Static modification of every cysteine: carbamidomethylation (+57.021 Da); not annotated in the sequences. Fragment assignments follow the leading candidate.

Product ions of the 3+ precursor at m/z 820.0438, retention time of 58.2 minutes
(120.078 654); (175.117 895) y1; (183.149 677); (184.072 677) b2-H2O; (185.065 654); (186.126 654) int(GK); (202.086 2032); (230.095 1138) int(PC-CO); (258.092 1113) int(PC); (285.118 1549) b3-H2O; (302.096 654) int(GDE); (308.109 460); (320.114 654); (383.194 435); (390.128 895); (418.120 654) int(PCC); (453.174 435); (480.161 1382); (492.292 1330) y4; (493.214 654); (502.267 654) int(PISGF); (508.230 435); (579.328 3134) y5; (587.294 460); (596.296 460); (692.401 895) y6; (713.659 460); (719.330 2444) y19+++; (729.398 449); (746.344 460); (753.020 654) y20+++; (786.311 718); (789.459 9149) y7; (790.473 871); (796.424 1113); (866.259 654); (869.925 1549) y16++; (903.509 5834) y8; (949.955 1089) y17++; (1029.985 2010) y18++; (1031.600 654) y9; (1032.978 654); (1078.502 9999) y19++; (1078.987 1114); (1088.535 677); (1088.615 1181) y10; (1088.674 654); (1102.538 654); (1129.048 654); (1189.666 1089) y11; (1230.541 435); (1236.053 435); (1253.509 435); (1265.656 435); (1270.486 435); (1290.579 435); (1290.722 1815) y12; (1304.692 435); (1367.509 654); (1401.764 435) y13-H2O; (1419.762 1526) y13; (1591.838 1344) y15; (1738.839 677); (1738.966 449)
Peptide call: NSTPCCFGDETTGKNPISGFLR
Probability: 0.99
Could also be: n/a
Modified residues: only the fixed ones
Chemical formula: C103H160N30O36S2
Mass error: +1.7 ppm
Intensity explained: 69%
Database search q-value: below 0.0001

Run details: The sample is from Cyprinus carpio. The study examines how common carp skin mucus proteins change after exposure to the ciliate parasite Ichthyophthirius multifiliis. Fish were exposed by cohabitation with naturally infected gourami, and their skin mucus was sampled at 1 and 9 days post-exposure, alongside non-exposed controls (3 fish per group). Experimental condition: material: skin mucus; treatment: non-exposed control; group: non-exposed control. Protease for the digest: trypsin. MS instrument: TripleTOF 5600.